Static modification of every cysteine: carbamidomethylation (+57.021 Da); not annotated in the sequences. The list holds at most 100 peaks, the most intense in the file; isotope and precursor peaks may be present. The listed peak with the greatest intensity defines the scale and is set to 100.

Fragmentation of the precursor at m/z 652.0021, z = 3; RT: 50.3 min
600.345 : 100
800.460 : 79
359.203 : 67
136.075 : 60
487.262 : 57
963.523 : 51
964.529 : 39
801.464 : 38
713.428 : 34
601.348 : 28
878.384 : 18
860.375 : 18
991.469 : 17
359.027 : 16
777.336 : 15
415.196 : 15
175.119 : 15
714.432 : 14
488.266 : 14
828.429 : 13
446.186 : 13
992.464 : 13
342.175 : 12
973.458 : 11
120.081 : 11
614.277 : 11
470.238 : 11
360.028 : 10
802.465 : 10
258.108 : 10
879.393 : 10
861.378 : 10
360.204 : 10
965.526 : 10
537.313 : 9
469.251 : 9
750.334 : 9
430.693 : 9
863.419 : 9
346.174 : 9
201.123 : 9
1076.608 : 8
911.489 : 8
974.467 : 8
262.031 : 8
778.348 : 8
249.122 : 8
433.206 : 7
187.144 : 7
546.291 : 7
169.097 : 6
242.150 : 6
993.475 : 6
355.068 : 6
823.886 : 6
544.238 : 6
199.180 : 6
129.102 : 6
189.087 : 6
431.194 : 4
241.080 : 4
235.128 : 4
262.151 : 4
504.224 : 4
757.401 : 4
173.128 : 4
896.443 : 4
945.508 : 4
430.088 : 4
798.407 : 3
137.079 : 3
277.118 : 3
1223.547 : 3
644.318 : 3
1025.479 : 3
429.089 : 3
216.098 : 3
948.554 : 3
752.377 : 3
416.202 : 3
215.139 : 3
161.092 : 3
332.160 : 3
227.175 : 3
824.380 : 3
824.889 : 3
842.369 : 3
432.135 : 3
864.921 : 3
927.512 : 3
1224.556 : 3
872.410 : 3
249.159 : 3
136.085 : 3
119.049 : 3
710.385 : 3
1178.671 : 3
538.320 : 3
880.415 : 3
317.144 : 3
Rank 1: TSQEPAYTLYSLIQPSR [99%]
PTMs: none
Error: +0.1 ppm
Matched intensity: 76%
From protein: Natural killer cell receptor 2B4 (CD244, Q9BZW8)
Assignments: 175.119 -> y1+ | 262.151 -> y2+ | 359.203 -> y3+ | 487.262 -> y4+ | 600.345 -> y5+ | 713.428 -> y6+ | 800.460 -> y7+ | 963.523 -> y8+ | 1076.608 -> y9+ | 189.087 -> b2+ | 317.144 -> b3+ | 446.186 -> b4+ | 614.277 -> b6+ | 777.336 -> b7+ | 878.384 -> b8+ | 991.469 -> b9+ | 342.175 -> y3-NH3+ | 469.251 -> y4-H2O+ | 470.238 -> y4-NH3+ | 235.128 -> y4-H2O++ | 945.508 -> y8-H2O+ | 860.375 -> b8-H2O+ | 973.458 -> b9-H2O+ | 1223.547 -> b11-H2O+ | 161.092 -> a2+ | 169.097 -> int(PA) | 173.128 -> int(SL-CO) | 187.144 -> int(TL-CO) | 199.180 -> int(LI-CO) | 201.123 -> int(SL) | 215.139 -> int(TL) | 216.098 -> int(SQ) | 227.175 -> int(LI) | 242.150 -> int(IQ) | 258.108 -> int(QE) | 332.160 -> int(PAY) | 433.206 -> int(PAYT) | 546.291 -> int(PAYTL) | 136.075 -> imm Y | 137.079 -> imm Y iso1 | 360.204 -> y3+ iso1 | 488.266 -> y4+ iso1 | 601.348 -> y5+ iso1 | 714.432 -> y6+ iso1 | 801.464 -> y7+ iso1 | 802.465 -> y7+ iso2 | 861.378 -> b8-H2O+ iso1 | 879.393 -> b8+ iso1 | 964.529 -> y8+ iso1 | 965.526 -> y8+ iso2 | 974.467 -> b9-H2O+ iso1 | 1224.556 -> b11-H2O+ iso1

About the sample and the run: Organism: Homo sapiens. Ions fragmented via HCD.